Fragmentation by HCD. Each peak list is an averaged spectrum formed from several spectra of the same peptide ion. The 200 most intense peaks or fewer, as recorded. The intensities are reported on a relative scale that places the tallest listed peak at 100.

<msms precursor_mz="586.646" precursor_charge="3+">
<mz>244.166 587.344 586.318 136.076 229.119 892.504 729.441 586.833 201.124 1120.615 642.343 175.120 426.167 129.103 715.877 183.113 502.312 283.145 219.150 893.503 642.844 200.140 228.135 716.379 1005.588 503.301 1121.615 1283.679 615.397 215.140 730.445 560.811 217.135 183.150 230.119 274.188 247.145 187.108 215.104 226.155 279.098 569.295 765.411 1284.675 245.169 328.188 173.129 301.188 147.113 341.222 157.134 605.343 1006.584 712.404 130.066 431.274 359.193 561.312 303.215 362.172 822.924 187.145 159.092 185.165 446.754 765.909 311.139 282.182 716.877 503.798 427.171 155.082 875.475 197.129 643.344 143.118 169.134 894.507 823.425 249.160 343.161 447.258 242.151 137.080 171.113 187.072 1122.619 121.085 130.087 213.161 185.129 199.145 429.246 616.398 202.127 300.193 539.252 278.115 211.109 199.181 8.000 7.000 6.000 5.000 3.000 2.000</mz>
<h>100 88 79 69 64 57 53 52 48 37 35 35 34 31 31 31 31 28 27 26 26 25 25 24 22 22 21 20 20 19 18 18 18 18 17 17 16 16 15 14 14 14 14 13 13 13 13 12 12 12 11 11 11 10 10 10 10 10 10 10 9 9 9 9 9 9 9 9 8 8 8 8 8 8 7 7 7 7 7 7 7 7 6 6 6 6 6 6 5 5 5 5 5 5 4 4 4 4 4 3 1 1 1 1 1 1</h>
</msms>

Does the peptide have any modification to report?
The answer is no.

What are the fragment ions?
175.120 is y1 +R; 303.215 is y2 +K; 431.274 is y3 +Q; 502.312 is y4 +A; 615.397 is y5 +L; 729.441 is y6 +N; 892.504 is y7 +Y; 446.754 is y7++; 1005.588 is y8 +L; 503.301 is y8++; 1120.615 is y9 +D; 560.811 is y9++; 1283.679 is y10 +Y; 642.343 is y10++; 715.877 is y11++ +F; 765.411 is y12++ +V; 822.924 is y13++ +D; 229.119 is b2 +LD; 328.188 is b3 +V; 875.475 is y7-NH3; 211.109 is b2-H2O; 201.124 is a2; 300.193 is a3; 157.134 is int. LA-CO; 185.129 is int. LA; 187.108 is int. DV-CO; 200.140 is int. NL-CO; 215.104 is int. DV; 219.150 is int. VF-CO; 228.135 is int. NL; 247.145 is int. VF; 278.115 is int. YN; 279.098 is int. YD; 283.145 is int. FY-CO; 311.139 is int. FY; 362.172 is int. DVF; 426.167 is int. FYD; 539.252 is int. FYDL; 136.076 is imm Y; 137.080 is imm Y isotope; 202.127 is a2 isotope; 230.119 is b2 isotope; 427.171 is int. FYD isotope; 447.258 is y7++ isotope; 503.798 is y8++ isotope; 561.312 is y9++ isotope; 616.398 is y5 isotope; 642.844 is y10++ isotope; 643.344 is y10++ 2nd isotope; 716.379 is y11++ isotope; 716.877 is y11++ 2nd isotope; 730.445 is y6 isotope; 765.909 is y12++ isotope; 823.425 is y13++ isotope; 893.503 is y7 isotope; 894.507 is y7 2nd isotope; 1006.584 is y8 isotope; 1121.615 is y9 isotope; 1122.619 is y9 2nd isotope; 1284.675 is y10 isotope

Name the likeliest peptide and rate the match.
LDVFYDLYNLAQKR
Probability correct: 99%
Not ruled out: none in contention

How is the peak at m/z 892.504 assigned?
m/z 892.504 is labelled y7, which refers to the last 7 residues (YNLAQKR), charge 1+.